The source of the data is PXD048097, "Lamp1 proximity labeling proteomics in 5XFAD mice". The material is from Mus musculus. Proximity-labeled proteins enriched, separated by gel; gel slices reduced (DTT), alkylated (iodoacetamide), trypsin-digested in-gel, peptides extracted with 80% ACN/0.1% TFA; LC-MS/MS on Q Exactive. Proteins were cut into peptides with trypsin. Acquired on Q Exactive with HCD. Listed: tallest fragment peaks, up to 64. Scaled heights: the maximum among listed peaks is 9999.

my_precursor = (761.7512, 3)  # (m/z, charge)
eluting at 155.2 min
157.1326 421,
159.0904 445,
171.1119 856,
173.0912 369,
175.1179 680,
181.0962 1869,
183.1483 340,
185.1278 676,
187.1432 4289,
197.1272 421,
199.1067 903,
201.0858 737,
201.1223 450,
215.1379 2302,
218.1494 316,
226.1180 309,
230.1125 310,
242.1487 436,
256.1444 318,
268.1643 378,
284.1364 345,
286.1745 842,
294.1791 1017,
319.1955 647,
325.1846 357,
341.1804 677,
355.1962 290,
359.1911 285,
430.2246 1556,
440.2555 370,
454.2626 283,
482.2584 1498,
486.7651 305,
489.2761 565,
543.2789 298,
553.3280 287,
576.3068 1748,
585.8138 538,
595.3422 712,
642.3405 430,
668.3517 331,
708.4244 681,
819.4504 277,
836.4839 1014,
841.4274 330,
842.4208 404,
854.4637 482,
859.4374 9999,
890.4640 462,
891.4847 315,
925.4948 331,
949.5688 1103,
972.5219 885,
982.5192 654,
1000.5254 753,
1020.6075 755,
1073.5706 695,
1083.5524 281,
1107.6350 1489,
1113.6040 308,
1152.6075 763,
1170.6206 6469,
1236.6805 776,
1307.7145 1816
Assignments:
157.1326 → a2
159.0904 → Imm-W
171.1119 → int VA
173.0912 → int TA
175.1179 → y1
181.0962 → int PT-H2O
185.1278 → b2
187.1432 → int TL-CO
197.1272 → int TL-H2O
199.1067 → int PT
201.0858 → int AQ(+0.98)
201.1223 → int SI
215.1379 → int TL
230.1125 → int TAG
242.1487 → int AGI
256.1444 → int PW-CO
268.1643 → int GIP
284.1364 → int PW
341.1804 → b4-H2O
359.1911 → b4
430.2246 → y8++
454.2626 → b5-H2O
486.7651 → y9++
489.2761 → y5
553.3280 → b6-H2O
576.3068 → y6
585.8138 → y11++
841.4274 → y8-H2O
854.4637 → b9-H2O
859.4374 → y8
925.4948 → b10-H2O
972.5219 → y9
982.5192 → b11-H2O
1000.5254 → b11
1073.5706 → y10
1113.6040 → b12
1152.6075 → y11-H2O
1170.6206 → y11
Candidate peptides: {"IASSIVAQ(+0.98)TAGIPTLPWSGSGLR": "85%", "another sequence or form": "15%"}
Mods: deamidation on Q8
Theoretical neutral mass: 2282.2270 Da
Precursor mass error: +2.1 ppm
Explained intensity: 72%
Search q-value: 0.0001
Source protein: Acetyl-CoA carboxylase 1 (Acaca, Q5SWU9)
Position in protein: 243-265
Protein's organism: Mus musculus
Observed mass: 2282.232 Da
Order taken from the database: I1-A2, I5-G11, P16-W17, G19-L22